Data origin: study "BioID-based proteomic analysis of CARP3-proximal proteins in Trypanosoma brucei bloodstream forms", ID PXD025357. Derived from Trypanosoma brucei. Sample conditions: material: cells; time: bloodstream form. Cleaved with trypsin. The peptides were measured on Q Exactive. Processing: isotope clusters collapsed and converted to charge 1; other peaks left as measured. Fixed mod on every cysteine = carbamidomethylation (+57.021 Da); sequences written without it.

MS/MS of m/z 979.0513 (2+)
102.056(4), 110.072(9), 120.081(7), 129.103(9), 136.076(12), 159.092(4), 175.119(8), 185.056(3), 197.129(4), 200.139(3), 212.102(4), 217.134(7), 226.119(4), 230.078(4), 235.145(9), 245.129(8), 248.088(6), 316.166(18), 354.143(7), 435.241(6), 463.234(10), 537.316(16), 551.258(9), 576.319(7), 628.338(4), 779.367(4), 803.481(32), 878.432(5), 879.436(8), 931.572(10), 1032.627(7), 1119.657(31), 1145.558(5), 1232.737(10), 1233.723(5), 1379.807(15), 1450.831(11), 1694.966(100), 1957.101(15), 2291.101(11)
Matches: {"YVPFAFLSTKPVLTFAR": 0.99}
Mods: none
Theoretical neutral mass: 1956.0873 Da
Share of listed intensity explained: 69%
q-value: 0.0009
Measured neutral mass: 1956.088 Da
Peaks accounted for:
120.08	imm(F)
136.08	imm(Y)
175.12	y(1)
197.13	int VP
235.15	a(2)
245.13	b(2)-H2O
316.17	int PFA
463.23	int PFAF
576.32	int PFAFL
803.48	y(7)
931.57	y(8)
1032.63	y(9)
1119.66	y(10)
1232.74	y(11)
1379.81	y(12)
1450.83	y(13)
1694.97	y(15)
1957.10	p